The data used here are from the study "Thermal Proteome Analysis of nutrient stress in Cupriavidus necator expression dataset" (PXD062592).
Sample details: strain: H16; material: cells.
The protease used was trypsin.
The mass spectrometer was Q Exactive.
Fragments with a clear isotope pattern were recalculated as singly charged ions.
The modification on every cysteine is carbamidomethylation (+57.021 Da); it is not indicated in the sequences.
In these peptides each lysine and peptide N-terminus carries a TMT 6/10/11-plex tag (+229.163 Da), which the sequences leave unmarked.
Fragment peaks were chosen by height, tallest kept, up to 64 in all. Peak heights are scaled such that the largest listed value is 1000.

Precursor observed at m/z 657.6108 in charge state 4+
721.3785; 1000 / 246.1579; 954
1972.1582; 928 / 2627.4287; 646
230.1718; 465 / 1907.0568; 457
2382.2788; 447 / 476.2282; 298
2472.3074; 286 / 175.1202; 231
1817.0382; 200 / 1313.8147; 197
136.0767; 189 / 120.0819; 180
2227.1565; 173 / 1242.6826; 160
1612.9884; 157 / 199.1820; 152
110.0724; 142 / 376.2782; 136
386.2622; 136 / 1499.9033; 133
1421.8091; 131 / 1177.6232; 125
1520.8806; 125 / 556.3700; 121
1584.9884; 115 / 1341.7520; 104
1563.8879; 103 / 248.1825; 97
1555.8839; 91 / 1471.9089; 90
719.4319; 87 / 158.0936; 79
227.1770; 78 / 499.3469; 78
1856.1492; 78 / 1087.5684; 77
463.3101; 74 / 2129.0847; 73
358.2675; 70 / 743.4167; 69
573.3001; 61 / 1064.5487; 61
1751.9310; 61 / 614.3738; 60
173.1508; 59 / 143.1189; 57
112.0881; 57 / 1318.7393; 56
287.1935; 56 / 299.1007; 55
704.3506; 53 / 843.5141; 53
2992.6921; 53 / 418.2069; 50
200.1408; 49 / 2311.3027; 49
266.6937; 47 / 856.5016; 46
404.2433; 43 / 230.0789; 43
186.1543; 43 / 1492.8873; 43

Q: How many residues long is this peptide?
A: It has 20 residues.

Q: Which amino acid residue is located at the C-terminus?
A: Arginine, symbol R.

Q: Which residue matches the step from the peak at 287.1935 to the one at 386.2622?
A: The interval measures 99.0687 and matches valine (V), residue mass 99.0684.

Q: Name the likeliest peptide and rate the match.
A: GVLGYTEDKVVATDFRGDAR - 99%

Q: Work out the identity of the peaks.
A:
721.3785,y6
246.1579,y2
2627.4287,precursor
230.1718,intact tag
1907.0568,b14
2382.2788,b18
476.2282,DFRG internal
175.1202,y1
136.0767,Imm-Y
120.0819,Imm-F
386.2622,b2
1421.8091,b9
1520.8806,b10
556.3700,b4
1563.8879,y12
719.4319,b5
158.0936,y1-NH3
499.3469,b3
2129.0847,y17
358.2675,a2
1064.5487,b8
112.0881,Imm-R-NH3
287.1935,b1
704.3506,y6-NH3
418.2069,y4
1492.8873,a10

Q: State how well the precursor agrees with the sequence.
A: Calculation gives m/z 657.6103, hence an error of +0.8 ppm.

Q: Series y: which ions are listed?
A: y1, y2, y4, y6, y12 and y17.

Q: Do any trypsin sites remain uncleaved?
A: Yes, 2; the enzyme did not cut after K9 and R16.

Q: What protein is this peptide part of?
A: Glyceraldehyde-3-phosphate dehydrogenase (gapA, Q0K700), residues 271 to 290.